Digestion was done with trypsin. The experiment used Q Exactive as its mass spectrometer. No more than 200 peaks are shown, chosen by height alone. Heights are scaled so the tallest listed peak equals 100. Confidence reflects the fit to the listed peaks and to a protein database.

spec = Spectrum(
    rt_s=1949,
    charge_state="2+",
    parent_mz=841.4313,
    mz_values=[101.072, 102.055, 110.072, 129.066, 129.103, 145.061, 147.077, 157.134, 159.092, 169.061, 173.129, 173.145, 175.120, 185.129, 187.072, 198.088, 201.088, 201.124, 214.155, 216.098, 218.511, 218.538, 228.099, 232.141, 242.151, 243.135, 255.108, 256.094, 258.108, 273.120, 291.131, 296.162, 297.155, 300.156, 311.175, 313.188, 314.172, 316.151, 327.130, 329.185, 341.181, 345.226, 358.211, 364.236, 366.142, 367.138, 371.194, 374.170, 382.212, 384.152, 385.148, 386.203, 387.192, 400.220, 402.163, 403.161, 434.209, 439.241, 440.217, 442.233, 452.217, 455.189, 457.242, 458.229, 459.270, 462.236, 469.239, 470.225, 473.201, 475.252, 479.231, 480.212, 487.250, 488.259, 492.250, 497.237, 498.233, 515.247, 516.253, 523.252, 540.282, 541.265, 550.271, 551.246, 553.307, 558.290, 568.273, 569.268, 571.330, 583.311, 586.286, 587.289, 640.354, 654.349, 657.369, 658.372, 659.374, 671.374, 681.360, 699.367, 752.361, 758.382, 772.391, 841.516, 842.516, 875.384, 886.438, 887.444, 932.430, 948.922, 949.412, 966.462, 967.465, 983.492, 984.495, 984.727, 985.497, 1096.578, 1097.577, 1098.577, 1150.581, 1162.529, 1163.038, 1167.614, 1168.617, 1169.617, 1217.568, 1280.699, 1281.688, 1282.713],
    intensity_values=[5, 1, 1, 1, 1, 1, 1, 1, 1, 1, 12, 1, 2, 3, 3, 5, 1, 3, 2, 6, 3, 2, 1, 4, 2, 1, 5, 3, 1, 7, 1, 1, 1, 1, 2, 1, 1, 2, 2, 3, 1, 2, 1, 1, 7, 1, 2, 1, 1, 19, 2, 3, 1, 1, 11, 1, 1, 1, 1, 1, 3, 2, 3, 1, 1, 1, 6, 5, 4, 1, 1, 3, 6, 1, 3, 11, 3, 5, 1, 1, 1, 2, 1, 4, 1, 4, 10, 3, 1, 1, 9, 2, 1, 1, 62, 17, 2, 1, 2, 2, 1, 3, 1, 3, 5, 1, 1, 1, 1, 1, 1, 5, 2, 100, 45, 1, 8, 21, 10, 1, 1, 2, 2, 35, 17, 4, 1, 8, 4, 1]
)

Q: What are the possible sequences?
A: EGSQIALPNDPTNLGR
Posterior probability: 0.99

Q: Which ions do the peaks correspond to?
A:
- 175.12: y1
- 232.14: y2
- 345.23: y3
- 459.27: y4
- 657.37: y6
- 772.39: y7
- 886.44: y8
- 983.49: y9
- 492.25: y9(2+)
- 1096.58: y10
- 1167.61: y11
- 1280.70: y12
- 187.07: b2
- 402.16: b4
- 515.25: b5
- 586.29: b6
- 699.37: b7
- 966.46: y9-17
- 540.28: y10-17(2+)
- 1150.58: y11-17
- 169.06: b2-18
- 256.09: b3-18
- 384.15: b4-18
- 497.24: b5-18
- 568.27: b6-18
- 681.36: b7-18
- 102.06: a1
- 374.17: a4
- 487.25: a5
- 558.29: a6
- 671.37: a7
- 145.06: internal-GS
- 157.13: internal-IA-28
- 185.13: internal-IA
- 198.09: internal-SQ-18
- 214.16: internal-QI-28
- 216.10: internal-SQ
- 242.15: internal-QI
- 255.11: internal-GSQ-18
- 273.12: internal-GSQ
- 311.18: internal-SQI-18
- 313.19: internal-QIA
- 327.13: internal-PND
- 329.19: internal-SQI
- 386.20: internal-GSQI
- 400.22: internal-SQIA
- 440.22: internal-LPND
- 101.07: immonium Q
- 516.25: b5 isotope
- 587.29: b6 isotope
- 658.37: y6 isotope
- 659.37: y6 2nd isotope
- 887.44: y8 isotope
- 967.47: y9-17 isotope
- 984.50: y9 isotope
- 985.50: y9 2nd isotope
- 1097.58: y10 isotope
- 1098.58: y10 2nd isotope
- 1168.62: y11 isotope
- 1169.62: y11 2nd isotope
Probable co-eluting peptide: TVDALQFHEEHGEVC[+71.0371]PAQWEK (3+, m/z 842.06): b2 201.12, b3 316.15, y3 462.24, y6 758.38, y7 932.43, y10 1217.57